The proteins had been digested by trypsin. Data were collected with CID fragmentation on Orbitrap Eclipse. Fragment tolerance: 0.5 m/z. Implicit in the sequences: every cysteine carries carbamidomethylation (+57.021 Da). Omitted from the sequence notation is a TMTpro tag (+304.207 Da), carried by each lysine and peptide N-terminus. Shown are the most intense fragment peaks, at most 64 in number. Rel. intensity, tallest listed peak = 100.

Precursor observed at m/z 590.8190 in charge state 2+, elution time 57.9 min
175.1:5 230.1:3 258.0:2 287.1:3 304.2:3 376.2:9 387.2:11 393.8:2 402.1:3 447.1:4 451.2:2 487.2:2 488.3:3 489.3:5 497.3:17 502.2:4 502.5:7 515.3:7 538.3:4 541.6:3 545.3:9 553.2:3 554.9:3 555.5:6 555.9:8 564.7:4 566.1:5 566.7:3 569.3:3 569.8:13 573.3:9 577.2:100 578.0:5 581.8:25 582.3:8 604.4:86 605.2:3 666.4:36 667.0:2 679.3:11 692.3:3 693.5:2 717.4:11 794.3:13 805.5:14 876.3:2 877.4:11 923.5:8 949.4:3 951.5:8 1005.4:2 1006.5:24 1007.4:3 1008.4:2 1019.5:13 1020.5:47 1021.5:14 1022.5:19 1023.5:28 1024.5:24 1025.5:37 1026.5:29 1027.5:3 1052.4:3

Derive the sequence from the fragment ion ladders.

Charge 2+ and m/z 590.8190 put the neutral mass of the precursor at 1179.623 Da.

y ions read from the C-terminal end; the starting point is water plus a proton (19.018):
y1 175.1: +156.1 = R
y2 304.2: +129.1 = E
y4 577.2: +273.0 = a mass that would fit C(+57.02) + L/I, or S + W
y5 692.3: +115.1 = D
y6 805.5: +113.2 = L/I
Remainder from the last y ion to MH+: 375.1 = A with the terminal +304.21

Beginning at a proton (1.007), read the b ions from the N-terminus:
b1 376.2: +375.2 = A with the terminal +304.21
b2 489.3: +113.1 = L/I
b3 604.4: +115.1 = D
b4 717.4: +113.0 = L/I
b5 877.4: +160.0 = C(+57.02)
b6 1006.5: +129.1 = E
Remaining mass between the last b ion and MH+ - H2O: 156.1 = R

With a calculated mass of 1179.624 Da, ALDLCER is the matched peptide. Caveat: nothing in these steps tells L from I.

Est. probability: 99%
What each peak is:
577.2 y4+
604.4 b3+
581.8 p-H2O++
1006.5 b6+
805.5 y6+
717.4 b4+
877.4 b5+
376.2 b1+
489.3 b2+
175.1 y1+
447.1 y3-NH3+
692.3 y5+
1007.4 b6+ isotope
304.2 y2+
287.1 y2-NH3+
605.2 b3+ isotope